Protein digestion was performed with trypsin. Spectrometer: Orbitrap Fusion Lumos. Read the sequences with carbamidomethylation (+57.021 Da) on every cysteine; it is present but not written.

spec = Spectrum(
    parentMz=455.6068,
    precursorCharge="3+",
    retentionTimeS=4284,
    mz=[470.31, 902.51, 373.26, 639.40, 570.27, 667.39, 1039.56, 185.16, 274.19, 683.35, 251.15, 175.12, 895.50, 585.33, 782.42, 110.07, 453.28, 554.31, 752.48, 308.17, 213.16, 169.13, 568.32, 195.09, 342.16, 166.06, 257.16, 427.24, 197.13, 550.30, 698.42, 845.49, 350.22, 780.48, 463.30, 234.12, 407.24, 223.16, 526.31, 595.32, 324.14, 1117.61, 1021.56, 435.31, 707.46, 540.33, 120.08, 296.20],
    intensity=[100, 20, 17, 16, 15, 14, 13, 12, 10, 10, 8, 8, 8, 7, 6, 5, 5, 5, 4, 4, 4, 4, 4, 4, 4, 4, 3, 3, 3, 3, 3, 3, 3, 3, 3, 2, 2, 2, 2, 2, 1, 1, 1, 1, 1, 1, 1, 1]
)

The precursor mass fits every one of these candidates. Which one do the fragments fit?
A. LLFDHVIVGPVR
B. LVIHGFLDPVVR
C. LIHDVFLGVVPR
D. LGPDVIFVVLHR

B
Tally of matched b and y ions: 2 for A, 14 for B, 3 for C and 1 for D.

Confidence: firm
Identified fragments: {"y(1)": 175.12, "y(2)": 274.19, "y(3)": 373.26, "y(4)": 470.31, "y(5)": 585.33, "y(6)": 698.42, "y(7)": 845.49, "y(8)": 902.51, "y(9)": 1039.56, "b(2)": 213.16, "b(4)": 463.30, "b(6)": 667.39, "b(7)": 780.48, "b(8)": 895.50, "y(2)-NH3": 257.16, "y(4)-NH3": 453.28, "y(9)-H2O": 1021.56, "y(10)-NH3^2": 568.32, "a(2)": 185.16, "a(4)": 435.31, "a(6)": 639.40, "a(7)": 752.48, "internal PV-CO": 169.13, "internal HG": 195.09, "internal PV": 197.13, "internal IH-CO": 223.16, "internal IH": 251.15, "internal PVV": 296.20, "internal IHG": 308.17, "internal HGF": 342.16, "internal VIH": 350.22, "internal VIHG": 407.24, "immonium H": 110.07, "immonium F": 120.08}